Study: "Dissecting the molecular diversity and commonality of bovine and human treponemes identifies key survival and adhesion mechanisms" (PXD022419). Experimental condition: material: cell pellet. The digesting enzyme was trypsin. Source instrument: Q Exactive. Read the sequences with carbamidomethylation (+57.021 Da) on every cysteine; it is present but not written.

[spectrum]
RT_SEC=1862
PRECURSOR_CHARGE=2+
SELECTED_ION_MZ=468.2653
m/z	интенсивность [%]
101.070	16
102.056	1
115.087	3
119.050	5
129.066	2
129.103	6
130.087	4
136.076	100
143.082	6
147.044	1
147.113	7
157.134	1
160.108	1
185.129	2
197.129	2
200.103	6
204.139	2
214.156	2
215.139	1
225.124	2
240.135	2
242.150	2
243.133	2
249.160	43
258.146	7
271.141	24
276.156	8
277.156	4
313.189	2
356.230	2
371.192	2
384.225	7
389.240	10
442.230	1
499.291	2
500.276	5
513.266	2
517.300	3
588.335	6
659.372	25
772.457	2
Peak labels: 147.113 (y1), 276.156 (y2), 389.240 (y3), 517.300 (y4), 588.335 (y5), 659.372 (y6), 772.457 (y7), 277.156 (b2), 129.103 (y1-H2O), 130.087 (y1-NH3), 258.146 (y2-H2O), 499.291 (y4-H2O), 500.276 (y4-NH3), 249.160 (a2), 115.087 (AA-CO internal), 143.082 (AA internal), 157.134 (IA-CO internal), 185.129 (IA internal), 200.103 (AQ internal), 214.156 (QL-CO internal), 215.139 (LE-CO internal), 225.124 (LE-H2O internal), 242.150 (QL internal), 243.133 (LE internal), 271.141 (AAQ internal), 313.189 (AQL internal), 371.192 (QLE internal), 384.225 (IAAQ internal), 442.230 (AQLE internal), 101.070 (immonium Q), 102.056 (immonium E), 136.076 (immonium Y)
Candidate peptides:
* YIAAQLEK - firm
Chemical formula: C43H70N10O13 | Calculated mass: 934.5124 Da | Mass error: +3.9 ppm | Intensity explained: 94% | Backbone bonds with an ion: 7 of 7